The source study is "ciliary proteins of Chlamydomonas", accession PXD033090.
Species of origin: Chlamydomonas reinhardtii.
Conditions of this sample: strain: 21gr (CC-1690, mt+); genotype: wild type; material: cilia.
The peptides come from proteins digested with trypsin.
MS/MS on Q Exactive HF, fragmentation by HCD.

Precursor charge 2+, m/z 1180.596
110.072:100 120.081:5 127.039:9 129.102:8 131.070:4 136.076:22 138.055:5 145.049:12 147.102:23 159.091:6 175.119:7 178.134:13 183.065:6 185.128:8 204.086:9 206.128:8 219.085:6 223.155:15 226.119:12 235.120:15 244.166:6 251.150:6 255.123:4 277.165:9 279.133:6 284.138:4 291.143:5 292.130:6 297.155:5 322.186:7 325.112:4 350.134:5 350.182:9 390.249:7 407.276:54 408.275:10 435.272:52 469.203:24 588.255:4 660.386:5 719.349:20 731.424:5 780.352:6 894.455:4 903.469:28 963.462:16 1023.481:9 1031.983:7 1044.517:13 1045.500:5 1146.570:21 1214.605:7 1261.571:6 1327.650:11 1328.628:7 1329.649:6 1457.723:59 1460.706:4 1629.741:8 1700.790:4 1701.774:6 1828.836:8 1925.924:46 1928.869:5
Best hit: LALHPGAAGDPVDSGGGPRPVC(cam)LF
Probability correct: 0.90
Other candidates: n/a
Modified residues: carbamidomethylation on C22 | Source protein: Uncharacterized protein (CHLRE_13g564400v5, A8HRH3) | Order not shown by the fragments: L1-A2, G6-A7, G9-D10, P11-D13, S14-F24
Annotation:
mz,ion
110.072,immonium H
120.081,immonium F
185.128,b(2)
223.155,internal LH-CO
226.119,internal PGA
235.120,internal HP
251.150,internal LH
297.155,internal PGAA
322.186,internal ALH
407.276,a(4)
435.272,b(4)
469.203,internal PGAAGD
660.386,b(7)
731.424,b(8)
903.469,b(10)
963.462,y(20)++
1023.481,y(21)-NH3++
1031.983,y(21)++
1146.570,y(11)
1214.605,b(13)
1457.723,y(14)
1629.741,y(16)
1700.790,y(17)
1828.836,y(19)
1925.924,y(20)